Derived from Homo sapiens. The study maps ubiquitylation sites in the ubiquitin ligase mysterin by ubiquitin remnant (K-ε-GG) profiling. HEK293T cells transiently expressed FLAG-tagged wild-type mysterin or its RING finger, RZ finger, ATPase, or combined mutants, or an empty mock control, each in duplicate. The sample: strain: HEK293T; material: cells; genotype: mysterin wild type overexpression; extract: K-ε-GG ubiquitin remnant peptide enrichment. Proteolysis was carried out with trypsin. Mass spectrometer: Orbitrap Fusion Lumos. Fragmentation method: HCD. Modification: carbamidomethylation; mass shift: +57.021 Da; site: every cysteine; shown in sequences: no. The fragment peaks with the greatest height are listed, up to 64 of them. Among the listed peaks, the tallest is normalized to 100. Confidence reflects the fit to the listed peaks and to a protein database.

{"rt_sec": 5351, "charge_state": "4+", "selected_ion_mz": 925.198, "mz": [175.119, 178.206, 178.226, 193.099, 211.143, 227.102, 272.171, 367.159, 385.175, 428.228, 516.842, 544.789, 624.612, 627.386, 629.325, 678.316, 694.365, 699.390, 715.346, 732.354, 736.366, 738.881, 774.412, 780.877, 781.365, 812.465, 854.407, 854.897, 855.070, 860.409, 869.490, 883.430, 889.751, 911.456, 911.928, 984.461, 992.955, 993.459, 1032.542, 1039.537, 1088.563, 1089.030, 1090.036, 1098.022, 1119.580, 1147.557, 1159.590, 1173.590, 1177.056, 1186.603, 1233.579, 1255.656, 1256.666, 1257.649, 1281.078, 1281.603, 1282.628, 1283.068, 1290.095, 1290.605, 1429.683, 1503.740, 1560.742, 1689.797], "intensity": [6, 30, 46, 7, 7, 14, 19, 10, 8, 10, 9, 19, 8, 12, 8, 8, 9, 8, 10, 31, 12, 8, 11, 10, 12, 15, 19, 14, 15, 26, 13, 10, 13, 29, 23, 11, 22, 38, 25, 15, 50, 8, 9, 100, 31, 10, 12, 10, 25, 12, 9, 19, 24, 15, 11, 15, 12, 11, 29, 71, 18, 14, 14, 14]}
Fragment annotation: 175.12 -> y1+, 272.17 -> y2+, 774.41 -> y7+, 911.46 -> y8+, 1039.54 -> y9+, 1186.60 -> y10+, 1257.65 -> y11+, 629.33 -> y11++, 1429.68 -> y13+, 715.35 -> y13++, 1560.74 -> y14+, 780.88 -> y14++, 854.41 -> y15++, 992.96 -> y17++, 1098.02 -> y19++, 732.35 -> y19+++, 1177.06 -> y21++, 1290.10 -> y23++, 860.41 -> y23+++, 428.23 -> b3+, 699.39 -> b6+, 812.47 -> b7+, 869.49 -> b8+, 1032.54 -> b9+, 1119.58 -> b10+, 1503.74 -> b14+, 678.32 -> y12-NH3++, 1689.80 -> y15-H2O+, 1089.03 -> y19-H2O++, 1281.08 -> y23-H2O++, 1281.60 -> y23-NH3++, 211.14 -> internal-PL, 227.10 -> internal-PE, 385.18 -> internal-PEGT, 993.46 -> y17++ 13C, 1290.61 -> y23++ 13C
Suggested sequence: GQK(+114.04)GTLIGYSPEGTPLYNFMGDAFQHSSQSIPR [confident]
Modifications: a diglycine remnant of ubiquitin on K3
Elemental formula: C163H245N45O52S
Monoisotopic mass: 3696.7631 Da
Explained intensity: 63%
Backbone bonds with an ion: 19 of 32
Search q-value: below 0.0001
Protein: Proton-coupled zinc antiporter SLC30A5 (SLC30A5, Q8TAD4)
Protein positions: 369-401
Species: Homo sapiens
Order not shown by the fragments: G1-K3, G4-L6, P11-E12, G13-T14, P15-L16, Y17-N18, G21-D22, S27-I31